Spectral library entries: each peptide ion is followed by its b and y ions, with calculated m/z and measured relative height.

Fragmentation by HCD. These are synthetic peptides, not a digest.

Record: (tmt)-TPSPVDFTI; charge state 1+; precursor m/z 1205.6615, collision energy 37
233.15 7 y2
331.22 100 b1
428.27 2 b2
515.30 46 b3
612.36 3 b4
691.37 8 y6
711.42 9 b5
826.45 51 b6
875.45 4 y8
973.52 4 b7
1074.57 2 b8

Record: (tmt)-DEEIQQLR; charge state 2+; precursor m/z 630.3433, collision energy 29
175.12 84 y1
288.20 8 y2
345.20 57 b1
474.24 32 b2
544.32 18 y4
603.28 90 b3
657.40 49 y5
716.37 64 b4
786.45 38 y6
844.42 65 b5
915.49 70 y7
972.48 100 b6
1085.57 61 b7

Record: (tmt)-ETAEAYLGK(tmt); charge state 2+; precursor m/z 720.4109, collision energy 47
359.21 81 b1
376.28 24 y1
433.30 49 y2
460.26 55 b2
531.30 47 b3
546.38 23 y3
660.34 100 b4
709.44 13 y4
731.38 65 b5
780.48 8 y5
894.44 15 b6
909.52 3 y6
1007.52 2 b7
1081.61 1 y8

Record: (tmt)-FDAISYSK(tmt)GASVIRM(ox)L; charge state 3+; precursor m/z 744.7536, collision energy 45
132.10 3 y1
279.14 2 y2
377.24 23 b1
492.27 100 b2
563.30 54 b3
676.39 26 b4
685.89 4 b8 2+
714.40 8 b9 2+
734.42 1 y6
735.42 4 y11 2+
749.92 14 b10 2+
763.42 17 b5
793.43 19 b11 2+
842.97 6 b12 2+
899.51 5 b13 2+
926.48 5 b6
1013.51 5 b7

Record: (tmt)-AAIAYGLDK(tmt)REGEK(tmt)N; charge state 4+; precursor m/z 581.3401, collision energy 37
133.06 7 y1
301.21 7 b1
372.24 13 b2
440.27 100 y7 3+
478.61 3 y8 3+
481.27 3 y6 2+
485.33 18 b3
490.32 5 y2
506.64 4 b10 3+
516.30 2 y9 3+
549.66 2 b11 3+
589.66 2 y11 3+
611.68 2 b13 3+
613.34 4 y12 3+
619.36 2 y3
659.90 6 y7 2+
674.72 7 y14 3+
676.38 8 y4
681.41 3 b9 2+
717.41 24 y8 2+
719.43 6 b5
776.45 6 b6
802.46 3 y10 2+
805.43 4 y5
919.51 4 y12 2+
1004.56 24 b8

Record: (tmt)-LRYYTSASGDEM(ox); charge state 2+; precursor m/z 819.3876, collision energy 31
166.05 20 y1
295.10 4 y2
343.25 2 b1
410.12 2 y3
467.14 2 y4
499.36 2 b2
507.28 4 b6 2+
542.80 5 b7 2+
554.18 4 y5
586.32 6 b8 2+
614.83 5 b9 2+
625.21 1 y6
662.42 1 b3
672.34 100 b10 2+
736.86 37 b11 2+
825.48 3 b4
926.53 2 b5
1013.56 2 b6
1084.60 4 b7
1171.63 3 b8
1228.65 2 b9
1343.68 6 b10
1472.72 2 b11

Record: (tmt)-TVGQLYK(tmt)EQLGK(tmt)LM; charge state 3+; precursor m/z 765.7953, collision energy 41
331.22 100 b1
430.29 43 b2
487.31 44 b3
615.37 92 b4
620.40 17 y3
624.89 25 b7 2+
677.42 70 y4
689.41 44 b8 2+
702.94 12 y8 2+
728.45 58 b5
753.44 41 b9 2+
784.47 10 y9 2+
790.51 30 y5
809.98 8 b10 2+
838.49 11 b11 2+
841.01 8 y10 2+
891.51 26 b6
918.56 31 y6
933.55 18 y12 2+
983.08 8 y13 2+
1047.61 28 y7

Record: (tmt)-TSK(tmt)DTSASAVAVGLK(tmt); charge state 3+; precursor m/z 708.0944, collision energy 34
331.22 4 b1
376.28 47 y1
388.26 4 b3 2+
445.77 54 b4 2+
489.36 19 y2
496.29 8 b5 2+
539.81 20 b6 2+
546.38 77 y3
575.33 25 b7 2+
618.85 58 b8 2+
645.45 34 y4
654.36 100 b9 2+
703.90 83 b10 2+
716.49 53 y5
739.42 83 b11 2+
788.95 16 b12 2+
815.56 10 y6
817.46 10 b13 2+
874.00 5 b14 2+
886.59 5 y7
890.53 3 b4
896.53 3 y14 2+
973.62 6 y8

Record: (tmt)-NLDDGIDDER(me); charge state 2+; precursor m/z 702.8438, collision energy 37
189.13 41 y1
318.18 100 y2
344.21 23 b1
433.20 23 y3
457.30 9 b2
548.23 2 y4
572.32 22 b3
687.35 31 b4
718.34 33 y6
744.37 17 b5
833.36 15 y7
857.46 7 b6
948.39 5 y8
972.48 13 b7
1061.47 4 y9
1087.51 29 b8
1216.55 4 b9